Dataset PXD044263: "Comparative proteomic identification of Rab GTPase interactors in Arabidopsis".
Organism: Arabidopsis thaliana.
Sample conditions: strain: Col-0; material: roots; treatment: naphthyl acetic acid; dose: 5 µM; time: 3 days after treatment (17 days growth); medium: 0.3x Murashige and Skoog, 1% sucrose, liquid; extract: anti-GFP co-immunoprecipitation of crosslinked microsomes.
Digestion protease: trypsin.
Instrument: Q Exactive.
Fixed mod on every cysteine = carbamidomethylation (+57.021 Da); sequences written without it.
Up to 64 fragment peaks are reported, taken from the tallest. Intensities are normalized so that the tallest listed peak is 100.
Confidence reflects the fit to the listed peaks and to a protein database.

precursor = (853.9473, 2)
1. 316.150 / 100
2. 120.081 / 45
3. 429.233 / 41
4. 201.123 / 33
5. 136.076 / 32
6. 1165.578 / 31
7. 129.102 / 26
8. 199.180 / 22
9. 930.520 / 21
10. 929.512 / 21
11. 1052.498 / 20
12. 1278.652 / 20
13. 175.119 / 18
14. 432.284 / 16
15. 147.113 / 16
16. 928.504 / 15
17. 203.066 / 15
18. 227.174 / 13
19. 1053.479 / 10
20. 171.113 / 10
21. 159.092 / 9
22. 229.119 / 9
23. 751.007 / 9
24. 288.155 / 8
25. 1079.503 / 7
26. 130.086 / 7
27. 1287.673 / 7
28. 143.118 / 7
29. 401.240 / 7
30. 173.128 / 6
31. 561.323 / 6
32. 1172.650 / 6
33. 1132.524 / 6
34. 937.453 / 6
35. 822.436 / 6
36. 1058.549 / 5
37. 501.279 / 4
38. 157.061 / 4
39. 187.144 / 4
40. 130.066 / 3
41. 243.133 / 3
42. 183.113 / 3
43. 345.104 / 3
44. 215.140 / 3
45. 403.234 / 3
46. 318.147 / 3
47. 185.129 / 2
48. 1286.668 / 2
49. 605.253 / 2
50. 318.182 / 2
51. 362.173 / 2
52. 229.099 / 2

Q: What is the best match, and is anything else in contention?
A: SDIIILDDNFESVVK, probability 99%

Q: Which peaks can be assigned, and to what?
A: {"imm(F)": 120.081, "y1-H2O": 129.102, "y1-NH3": 130.086, "y1": 147.113, "int(II-CO)": 199.180, "int(DI-CO)": 201.123, "b2": 203.066, "int(II)": 227.174, "int(DI)": 229.119, "a3": 288.155, "b3": 316.150, "int(DDN)": 345.104, "a4": 401.240, "b4": 429.233, "y4": 432.284, "y5": 561.323, "y7": 822.436, "y8": 937.453, "y9": 1052.498, "y10": 1165.578, "y11": 1278.652}

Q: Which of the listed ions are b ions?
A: b2, b3 and b4.

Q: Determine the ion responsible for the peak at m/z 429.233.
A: m/z 429.233 corresponds to b4, i.e. the first 4 residues (SDII), charge 1+.

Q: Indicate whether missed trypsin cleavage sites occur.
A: No missed cleavages.

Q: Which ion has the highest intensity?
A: That peak, m/z 316.150, is b3: the first 3 residues (SDI), charge 1+.